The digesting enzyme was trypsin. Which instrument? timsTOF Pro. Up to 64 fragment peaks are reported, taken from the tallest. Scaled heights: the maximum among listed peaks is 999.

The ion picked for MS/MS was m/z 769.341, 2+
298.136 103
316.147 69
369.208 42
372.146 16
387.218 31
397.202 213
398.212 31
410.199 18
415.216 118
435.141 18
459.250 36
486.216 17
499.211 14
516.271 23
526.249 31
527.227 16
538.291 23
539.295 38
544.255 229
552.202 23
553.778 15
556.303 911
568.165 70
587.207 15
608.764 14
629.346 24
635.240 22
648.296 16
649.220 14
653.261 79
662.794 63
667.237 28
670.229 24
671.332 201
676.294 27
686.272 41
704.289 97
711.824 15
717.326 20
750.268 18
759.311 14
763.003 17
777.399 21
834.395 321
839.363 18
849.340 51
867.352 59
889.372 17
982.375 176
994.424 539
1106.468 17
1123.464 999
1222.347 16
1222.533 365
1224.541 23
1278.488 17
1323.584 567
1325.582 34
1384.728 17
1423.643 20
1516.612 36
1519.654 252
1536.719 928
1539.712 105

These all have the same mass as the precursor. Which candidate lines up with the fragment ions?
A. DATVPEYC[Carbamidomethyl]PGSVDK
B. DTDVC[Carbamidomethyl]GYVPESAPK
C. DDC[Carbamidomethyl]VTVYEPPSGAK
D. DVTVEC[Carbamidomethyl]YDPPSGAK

(D)
Match counts for b and y ions: 1 for A, 1 for B, 4 for C and 15 for D.

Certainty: 99%
Peak labels:
459.250 y5
556.303 y6
671.332 y7
834.395 y8
994.424 y9
1123.464 y10
1222.533 y11
1323.584 y12
711.824 y13++
316.147 b3
415.216 b4
544.255 b5
704.289 b6
867.352 b7
982.375 b8
538.291 y6-H2O
298.136 b3-H2O
397.202 b4-H2O
526.249 b5-H2O
686.272 b6-H2O
849.340 b7-H2O
387.218 a4
676.294 a6
410.199 internal PPSGA
568.165 internal EC[Carbamidomethyl]YD